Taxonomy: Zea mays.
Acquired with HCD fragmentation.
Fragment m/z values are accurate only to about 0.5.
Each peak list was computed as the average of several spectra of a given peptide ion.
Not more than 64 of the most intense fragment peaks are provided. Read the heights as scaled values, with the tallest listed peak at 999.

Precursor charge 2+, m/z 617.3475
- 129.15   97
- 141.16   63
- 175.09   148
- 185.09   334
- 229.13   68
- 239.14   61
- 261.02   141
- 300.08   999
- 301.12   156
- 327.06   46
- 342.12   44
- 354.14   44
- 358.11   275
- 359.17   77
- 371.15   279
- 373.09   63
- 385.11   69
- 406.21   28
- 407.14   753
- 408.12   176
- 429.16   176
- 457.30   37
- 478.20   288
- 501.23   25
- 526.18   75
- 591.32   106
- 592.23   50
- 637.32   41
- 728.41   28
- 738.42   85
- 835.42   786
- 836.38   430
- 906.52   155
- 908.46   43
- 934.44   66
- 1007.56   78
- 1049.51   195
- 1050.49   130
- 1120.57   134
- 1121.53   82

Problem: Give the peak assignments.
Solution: 129.15 (y1-H2O), 185.09 (b2), 300.08 (b3), 371.15 (a4), 407.14 (y3), 408.12 (y3+i), 478.20 (y4), 591.32 (y5), 592.23 (y5+i), 728.41 (a7), 738.42 (y6), 835.42 (y7), 836.38 (y7+i), 906.52 (b9-H2O), 934.44 (y8), 1049.51 (y9), 1050.49 (y9+i), 1120.57 (y10), 1121.53 (y10+i)

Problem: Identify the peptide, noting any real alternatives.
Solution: IADVPFLAPYK, very high

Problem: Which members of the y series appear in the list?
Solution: y3, y4, y5, y6, y7, y8, y9 and y10.

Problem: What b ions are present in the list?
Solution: b2 and b3.

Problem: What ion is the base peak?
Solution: The peak at m/z 300.08 comes from b3, that is, the first 3 residues (IAD), charge 1+.

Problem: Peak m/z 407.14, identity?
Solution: The peak at m/z 407.14 belongs to y3, i.e. the last 3 residues (PYK), charge 1+.